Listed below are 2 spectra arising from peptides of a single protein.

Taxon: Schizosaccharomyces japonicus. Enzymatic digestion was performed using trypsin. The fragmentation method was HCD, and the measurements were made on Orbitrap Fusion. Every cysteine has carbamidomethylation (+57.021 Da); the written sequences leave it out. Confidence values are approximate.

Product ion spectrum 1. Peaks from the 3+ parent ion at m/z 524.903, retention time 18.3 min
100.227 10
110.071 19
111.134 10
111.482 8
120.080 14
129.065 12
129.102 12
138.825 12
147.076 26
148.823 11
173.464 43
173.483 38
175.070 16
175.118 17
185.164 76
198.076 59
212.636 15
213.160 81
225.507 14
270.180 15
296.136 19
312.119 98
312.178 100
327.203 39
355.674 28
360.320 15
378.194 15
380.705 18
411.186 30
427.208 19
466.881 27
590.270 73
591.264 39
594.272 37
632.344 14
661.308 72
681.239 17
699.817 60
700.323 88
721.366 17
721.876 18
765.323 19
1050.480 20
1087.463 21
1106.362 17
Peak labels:
175.12	y1
312.18	y2
427.21	y3
590.27	y4
661.31	y5
1050.48	y8
594.27	y9^2
699.82	y11^2
466.88	y11^3
175.07	b2
765.32	b7
147.08	a2
591.26	PNHQN internal
110.07	imm. H
120.08	imm. F
700.32	y11^2 13C
Putative IDs:
1. SSPNHQNFAYDHR: 0.99

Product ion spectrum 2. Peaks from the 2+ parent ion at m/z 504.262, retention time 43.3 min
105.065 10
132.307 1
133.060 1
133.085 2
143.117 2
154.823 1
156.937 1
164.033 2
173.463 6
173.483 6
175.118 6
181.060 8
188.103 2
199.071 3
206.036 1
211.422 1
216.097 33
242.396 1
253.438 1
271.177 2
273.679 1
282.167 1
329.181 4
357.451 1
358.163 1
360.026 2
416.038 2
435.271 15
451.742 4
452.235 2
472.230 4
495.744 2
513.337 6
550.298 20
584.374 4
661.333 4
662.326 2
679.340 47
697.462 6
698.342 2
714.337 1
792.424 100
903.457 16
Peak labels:
175.12	y1
435.27	y3
550.30	y4
679.34	y5
792.42	y6
216.10	b2
329.18	b3
271.18	y2-NH3
661.33	y5-H2O
903.46	y7-NH3
451.74	y7-H2O^2
452.24	y7-NH3^2
199.07	b2-NH3
188.10	a2
495.74	p-NH3^2
358.16	LED internal
Putative IDs:
1. SQLEDFLR: 0.99

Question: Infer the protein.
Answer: RNA-binding protein (rmn1, B6K5G4).

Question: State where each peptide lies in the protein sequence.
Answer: SQLEDFLR (19-26), SSPNHQNFAYDHR (207-219).

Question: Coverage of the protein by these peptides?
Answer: They cover 4% of the protein, 21 of its 589 residues.